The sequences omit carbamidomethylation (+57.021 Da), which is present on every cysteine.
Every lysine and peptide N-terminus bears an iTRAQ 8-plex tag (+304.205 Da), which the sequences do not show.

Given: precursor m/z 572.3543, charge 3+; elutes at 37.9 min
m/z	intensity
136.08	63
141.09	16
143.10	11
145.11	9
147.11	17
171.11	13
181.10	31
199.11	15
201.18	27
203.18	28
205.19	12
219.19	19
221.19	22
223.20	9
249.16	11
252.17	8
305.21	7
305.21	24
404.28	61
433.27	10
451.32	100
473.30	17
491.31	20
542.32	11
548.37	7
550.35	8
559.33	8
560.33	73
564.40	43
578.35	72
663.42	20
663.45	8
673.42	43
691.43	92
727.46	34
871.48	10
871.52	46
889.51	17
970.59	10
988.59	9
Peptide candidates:
- VSSLPTVYLK - very strong, 99%
Modifications: only the fixed ones
Calculated monoisotopic mass: 1714.0490 Da
Identified fragments:
| m/z | ion |
|---|---|
| 136.08 | Imm-Y |
| 171.11 | internal-PT-CO |
| 181.10 | internal-PT-H2O |
| 199.11 | internal-PT |
| 305.21 | whole tag |
| 404.28 | b(1) |
| 451.32 | y(1) |
| 473.30 | b(2)-H2O |
| 491.31 | b(2) |
| 550.35 | a(3) |
| 560.33 | b(3)-H2O |
| 564.40 | y(2) |
| 578.35 | b(3) |
| 673.42 | b(4)-H2O |
| 691.43 | b(4) |
| 727.46 | y(3) |
| 871.52 | b(6)-H2O |
| 889.51 | b(6) |
| 970.59 | b(7)-H2O |
| 988.59 | b(7) |

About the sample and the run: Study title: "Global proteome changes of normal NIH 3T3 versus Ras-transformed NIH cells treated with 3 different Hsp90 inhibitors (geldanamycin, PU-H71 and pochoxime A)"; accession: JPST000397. Taxon: Mus musculus. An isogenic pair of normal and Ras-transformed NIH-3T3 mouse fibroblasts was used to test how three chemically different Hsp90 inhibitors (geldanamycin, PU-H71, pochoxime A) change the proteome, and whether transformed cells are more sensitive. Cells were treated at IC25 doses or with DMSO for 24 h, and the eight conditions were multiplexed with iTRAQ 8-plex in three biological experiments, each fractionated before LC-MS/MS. Sample conditions: material: cultured fibroblast cells; time: 24 h treatment; medium: DMEM with 10% fetal bovine serum; mixed in run: normal NIH-3T3 and Ras-transformed NIH-3T3 cells treated with vehicle (DMSO), geldanamycin, PU-H71 or pochoxime A. The digesting enzyme was trypsin. Acquisition instrument: TripleTOF 5600.